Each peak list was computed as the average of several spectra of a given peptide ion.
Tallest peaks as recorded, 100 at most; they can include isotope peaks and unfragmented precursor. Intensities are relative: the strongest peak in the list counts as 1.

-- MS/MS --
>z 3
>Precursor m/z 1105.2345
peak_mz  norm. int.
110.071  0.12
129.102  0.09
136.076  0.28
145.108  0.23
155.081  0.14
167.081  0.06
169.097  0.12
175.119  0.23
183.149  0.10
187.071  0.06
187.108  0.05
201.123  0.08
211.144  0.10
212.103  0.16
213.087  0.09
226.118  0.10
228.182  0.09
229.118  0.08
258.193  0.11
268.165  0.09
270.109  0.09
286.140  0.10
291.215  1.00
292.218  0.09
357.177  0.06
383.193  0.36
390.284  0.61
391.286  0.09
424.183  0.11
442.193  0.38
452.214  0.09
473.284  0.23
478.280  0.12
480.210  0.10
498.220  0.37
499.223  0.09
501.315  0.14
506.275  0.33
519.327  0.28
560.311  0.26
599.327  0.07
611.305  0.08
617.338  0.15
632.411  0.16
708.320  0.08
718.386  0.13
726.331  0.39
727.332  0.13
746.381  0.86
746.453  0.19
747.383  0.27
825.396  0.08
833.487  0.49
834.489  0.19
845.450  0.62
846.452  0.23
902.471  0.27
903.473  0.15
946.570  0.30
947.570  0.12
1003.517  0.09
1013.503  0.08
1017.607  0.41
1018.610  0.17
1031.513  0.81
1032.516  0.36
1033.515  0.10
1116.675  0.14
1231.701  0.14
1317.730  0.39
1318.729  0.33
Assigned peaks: 291.215 y1 | 746.381 b6 | 1031.513 b9 | 845.450 b7 | 390.284 y2 | 833.487 y6 | 1017.607 y8 | 442.193 internal PAGTD | 498.220 internal PGLDD | 1032.516 b9 M+1 | 383.193 internal VGEP | 946.570 y7 | 519.327 y3 | 747.383 b6 M+1 | 902.471 b8 | 560.311 b4 | 473.284 b3 | 145.108 intact tag | 846.452 b7 M+1 | 834.489 y6 M+1 | 746.453 y5 | 1018.610 y8 M+1 | 632.411 y4 | 617.338 b5 | 903.473 b8 M+1 | 1231.701 y10 | 155.081 internal PG | 501.315 y3-H2O | 1116.675 y9 | 718.386 a6 | 169.097 internal PA | 947.570 y7 M+1 | 258.193 b1 | 1033.515 b9 M+2 | 226.118 internal PAG | 286.140 internal GEV | 292.218 y1 M+1 | 270.109 internal DPG | 268.165 internal PGL | 499.223 internal PGLDD M+1 | 213.087 internal DP | 391.286 y2 M+1 | 1003.517 a9 | 611.305 internal PGLDDL | 201.123 internal LS | 229.118 internal EV | 1013.503 b9-H2O | 599.327 b5-H2O | 187.071 internal GE | 357.177 internal NLE
Best hit: [iTRAQ4plex]-LSQSGEVGEPAGTDPGLDDLDVALSNLEVK[iTRAQ4plex] (high, 99%)
Chemical formula: C136[13C]6H233N35[15N]2O53 | Bonds covered: 18 of 29 | Residues whose order the peaks leave open: S2-Q3, P10-L20

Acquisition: The sample was prepared from Plasmodium falciparum. These are HCD spectra.